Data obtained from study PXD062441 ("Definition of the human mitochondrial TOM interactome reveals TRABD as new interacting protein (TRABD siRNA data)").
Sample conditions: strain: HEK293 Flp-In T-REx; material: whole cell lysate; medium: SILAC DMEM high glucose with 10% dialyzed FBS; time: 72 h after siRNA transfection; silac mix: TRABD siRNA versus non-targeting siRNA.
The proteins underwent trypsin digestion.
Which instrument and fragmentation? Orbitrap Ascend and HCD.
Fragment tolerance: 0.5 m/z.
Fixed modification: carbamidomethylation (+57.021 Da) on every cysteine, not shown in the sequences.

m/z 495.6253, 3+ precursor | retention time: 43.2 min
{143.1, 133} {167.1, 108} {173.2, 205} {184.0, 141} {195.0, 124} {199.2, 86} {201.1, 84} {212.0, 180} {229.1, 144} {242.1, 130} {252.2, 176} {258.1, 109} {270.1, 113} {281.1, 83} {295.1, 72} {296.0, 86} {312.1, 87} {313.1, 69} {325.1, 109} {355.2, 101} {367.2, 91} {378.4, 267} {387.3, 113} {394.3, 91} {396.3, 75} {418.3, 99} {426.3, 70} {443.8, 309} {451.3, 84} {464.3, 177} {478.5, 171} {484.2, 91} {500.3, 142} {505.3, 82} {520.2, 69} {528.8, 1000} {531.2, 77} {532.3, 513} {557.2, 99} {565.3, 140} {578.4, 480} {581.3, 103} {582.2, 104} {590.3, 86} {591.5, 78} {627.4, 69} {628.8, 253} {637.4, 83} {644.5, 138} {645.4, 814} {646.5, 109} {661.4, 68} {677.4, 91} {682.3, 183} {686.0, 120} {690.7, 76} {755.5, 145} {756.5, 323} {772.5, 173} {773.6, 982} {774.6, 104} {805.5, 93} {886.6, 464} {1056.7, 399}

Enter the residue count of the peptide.
13 residues long.

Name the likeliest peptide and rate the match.
NNTVGLIQLNR[Label:13C(6)15N(4)]PK[Label:13C(6)15N(2)]
Match confidence: 99%

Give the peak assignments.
{"a2": 201.1, "b2": 229.1, "y2": 252.2, "b3-H2O": 312.1, "y6++": 387.3, "y3": 418.3, "y7++": 443.8, "y8++": 500.3, "y9++": 528.8, "y4": 532.3, "y10++": 578.4, "b6-H2O": 581.3, "y5-H2O": 627.4, "y11++": 628.8, "y5": 645.4, "y5 13C": 646.5, "y12++": 686.0, "y6-NH3": 756.5, "y6": 773.6, "y6 13C": 774.6, "y7": 886.6, "y9": 1056.7}

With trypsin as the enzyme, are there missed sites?
Zero missed sites.

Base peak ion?
m/z 528.8, ion y9++, the last 9 residues (GLIQLNRPK), charge 2+.